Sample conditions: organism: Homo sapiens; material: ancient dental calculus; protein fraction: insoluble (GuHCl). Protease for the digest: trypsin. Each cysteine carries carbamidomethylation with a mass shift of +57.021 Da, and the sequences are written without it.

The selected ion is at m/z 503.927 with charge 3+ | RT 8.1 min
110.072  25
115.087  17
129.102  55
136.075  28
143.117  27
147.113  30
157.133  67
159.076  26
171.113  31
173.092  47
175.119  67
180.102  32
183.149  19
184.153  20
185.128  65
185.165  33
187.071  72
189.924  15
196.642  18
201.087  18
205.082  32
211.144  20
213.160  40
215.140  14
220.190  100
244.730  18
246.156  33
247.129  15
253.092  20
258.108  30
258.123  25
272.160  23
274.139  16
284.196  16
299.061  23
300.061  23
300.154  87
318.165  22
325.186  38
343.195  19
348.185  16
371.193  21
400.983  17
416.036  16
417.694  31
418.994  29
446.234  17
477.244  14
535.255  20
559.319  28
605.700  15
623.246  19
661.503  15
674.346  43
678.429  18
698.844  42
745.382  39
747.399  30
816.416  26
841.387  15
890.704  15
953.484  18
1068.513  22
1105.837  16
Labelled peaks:
175.119 y1
246.156 y2
446.234 y4
559.319 y5
674.346 y6
745.382 y7
816.416 y8
953.484 y9
477.244 y9^2
1068.513 y10
698.844 y13^2
185.128 b2
157.133 a2
258.108 internal AAD
300.154 internal ADL
371.193 internal AADL
110.072 imm H
Leading candidate: LAEKDHAADLAEAR
Confidence in the match: 0.99
Monoisotopic mass: 1508.7583 Da
Intensity explained: 35%
Cleavages seen: 11 of 13
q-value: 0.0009
Residues the ladder does not order: E3-K4, A11-E12